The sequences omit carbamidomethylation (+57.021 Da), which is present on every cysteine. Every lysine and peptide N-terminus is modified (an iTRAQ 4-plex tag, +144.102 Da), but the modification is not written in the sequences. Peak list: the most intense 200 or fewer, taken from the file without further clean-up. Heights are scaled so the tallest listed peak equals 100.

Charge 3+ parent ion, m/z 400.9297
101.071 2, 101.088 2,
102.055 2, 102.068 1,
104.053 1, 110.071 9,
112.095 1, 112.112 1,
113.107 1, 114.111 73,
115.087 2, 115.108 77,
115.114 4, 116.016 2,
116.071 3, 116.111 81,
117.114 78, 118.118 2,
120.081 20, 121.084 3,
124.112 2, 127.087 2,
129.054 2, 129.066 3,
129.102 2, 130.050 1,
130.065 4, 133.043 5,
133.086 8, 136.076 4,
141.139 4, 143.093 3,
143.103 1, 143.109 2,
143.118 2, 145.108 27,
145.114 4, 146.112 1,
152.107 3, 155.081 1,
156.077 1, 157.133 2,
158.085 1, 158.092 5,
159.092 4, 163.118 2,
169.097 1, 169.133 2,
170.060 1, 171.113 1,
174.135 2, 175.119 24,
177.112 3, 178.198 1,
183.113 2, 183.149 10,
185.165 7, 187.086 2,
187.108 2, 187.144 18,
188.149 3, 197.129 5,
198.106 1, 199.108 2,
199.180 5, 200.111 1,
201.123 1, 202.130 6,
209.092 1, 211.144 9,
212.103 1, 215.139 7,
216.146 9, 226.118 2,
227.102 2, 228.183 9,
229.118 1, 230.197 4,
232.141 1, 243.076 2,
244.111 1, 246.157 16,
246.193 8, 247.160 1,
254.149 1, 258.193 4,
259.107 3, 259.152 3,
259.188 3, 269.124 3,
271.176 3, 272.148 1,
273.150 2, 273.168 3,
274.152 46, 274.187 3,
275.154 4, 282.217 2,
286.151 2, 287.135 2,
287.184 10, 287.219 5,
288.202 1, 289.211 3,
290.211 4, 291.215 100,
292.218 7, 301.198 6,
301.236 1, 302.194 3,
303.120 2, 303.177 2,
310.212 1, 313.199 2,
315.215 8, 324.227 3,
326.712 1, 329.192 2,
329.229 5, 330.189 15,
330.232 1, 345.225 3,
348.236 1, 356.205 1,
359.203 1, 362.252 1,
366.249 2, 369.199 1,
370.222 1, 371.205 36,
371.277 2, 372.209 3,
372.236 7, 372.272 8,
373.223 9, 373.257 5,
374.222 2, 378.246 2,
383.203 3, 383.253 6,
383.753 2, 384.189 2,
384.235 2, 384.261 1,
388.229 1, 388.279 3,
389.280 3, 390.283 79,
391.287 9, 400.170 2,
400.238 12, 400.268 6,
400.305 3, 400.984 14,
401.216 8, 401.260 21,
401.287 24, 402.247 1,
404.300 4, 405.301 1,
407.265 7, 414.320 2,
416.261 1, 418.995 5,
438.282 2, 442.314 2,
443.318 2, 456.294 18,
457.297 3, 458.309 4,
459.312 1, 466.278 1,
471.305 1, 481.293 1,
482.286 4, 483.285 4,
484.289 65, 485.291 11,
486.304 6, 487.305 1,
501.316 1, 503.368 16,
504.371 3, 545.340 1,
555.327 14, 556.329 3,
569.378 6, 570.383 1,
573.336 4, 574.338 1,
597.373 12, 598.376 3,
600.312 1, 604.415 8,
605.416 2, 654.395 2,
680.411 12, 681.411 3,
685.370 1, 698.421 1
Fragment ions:
| m/z | ion |
|---|---|
| 291.215 | y1 +K |
| 390.283 | y2 +V |
| 503.368 | y3 +L |
| 604.415 | y4 +T |
| 274.152 | b1 +E |
| 371.205 | b2 +P |
| 484.289 | b3 +L |
| 597.373 | b4 +L |
| 698.421 | b5 +T |
| 274.187 | y1-17 |
| 372.272 | y2-18 |
| 373.257 | y2-17 |
| 466.278 | b3-18 |
| 680.411 | b5-18 |
| 246.157 | a1 |
| 456.294 | a3 |
| 569.378 | a4 |
| 183.149 | internal PL-28 |
| 187.144 | internal LT-28 |
| 197.129 | internal LT-18 |
| 211.144 | internal PL |
| 215.139 | internal LT |
| 324.227 | internal PLL |
| 102.055 | immonium E |
| 145.108 | tag ion |
| 114.111 | tag reporter |
| 115.108 | tag reporter |
| 115.114 | tag reporter |
| 116.111 | tag reporter |
| 117.114 | tag reporter |
| 118.118 | tag reporter 13C |
| 146.112 | tag ion 13C |
| 188.149 | internal LT-28 13C |
| 247.160 | a1 13C |
| 275.154 | b1 13C |
| 292.218 | y1 13C |
| 372.209 | b2 13C |
| 391.287 | y2 13C |
| 457.297 | a3 13C |
| 485.291 | b3 13C |
| 504.371 | y3 13C |
| 570.383 | a4 13C |
| 598.376 | b4 13C |
| 605.416 | y4 13C |
| 681.411 | b5-18 13C |
Candidates, best first: {"EPLLTLVK": "99%"}
Elemental formula: C51[13C]6H101N11[15N]2O14 | Calculated mass: 1199.7733 Da | Explained intensity: 61% | Protein: 26S proteasome non-ATPase regulatory subunit 2 (Psmd2, Q8VDM4) | Organism: Mus musculus

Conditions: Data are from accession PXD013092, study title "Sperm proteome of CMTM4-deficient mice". Sample species: Mus musculus. Recorded for this sample: material: sperm; itraq mix: Cmtm4 knockout and wild type. The protein sample was treated with trypsin for digestion. MS/MS acquired on Q Exactive.